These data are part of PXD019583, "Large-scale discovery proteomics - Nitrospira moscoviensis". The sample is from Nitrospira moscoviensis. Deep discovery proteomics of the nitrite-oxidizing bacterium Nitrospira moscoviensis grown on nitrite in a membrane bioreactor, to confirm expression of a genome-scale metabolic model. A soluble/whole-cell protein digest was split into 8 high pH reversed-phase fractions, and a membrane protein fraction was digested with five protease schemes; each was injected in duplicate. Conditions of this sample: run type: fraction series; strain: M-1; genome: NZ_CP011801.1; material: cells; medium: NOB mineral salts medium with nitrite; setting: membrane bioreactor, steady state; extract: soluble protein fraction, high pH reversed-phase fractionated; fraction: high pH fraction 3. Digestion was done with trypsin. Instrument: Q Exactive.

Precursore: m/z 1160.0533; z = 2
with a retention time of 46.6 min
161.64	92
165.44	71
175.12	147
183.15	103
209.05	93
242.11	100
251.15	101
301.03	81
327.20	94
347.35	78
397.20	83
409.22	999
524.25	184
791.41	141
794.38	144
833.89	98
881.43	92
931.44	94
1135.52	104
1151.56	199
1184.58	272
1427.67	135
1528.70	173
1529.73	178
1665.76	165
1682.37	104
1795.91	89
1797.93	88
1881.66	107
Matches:
- SGPIADIHTNEPVGHGVNN(deam)SFR | 90%
Mods: deamidation on N19
Formula: C99H151N31O34
Mass error: -5.1 ppm
Protein: Plastocyanin-like domain-containing protein (NITMOv2_3660, A0A0K2GHG0)
Protein positions: 984-1005
Organism: Nitrospira moscoviensis
Measured neutral mass: 2318.092 Da
Order not shown by the fragments: S1-P3, I4-I7, N10-E11, P12-G14, G16-N18, S20-F21
Explained peaks: [(175.12, "y_1"), (242.11, "b_3"), (251.15, "IH internal"), (409.22, "y_3"), (524.25, "y_4"), (791.41, "b_8"), (794.38, "y_7"), (881.43, "y_16-17(2+)"), (931.44, "y_8"), (1135.52, "b_11"), (1151.56, "prec-17(2+)"), (1184.58, "y_11"), (1427.67, "y_13"), (1528.70, "y_14"), (1665.76, "y_15"), (1795.91, "b_18")]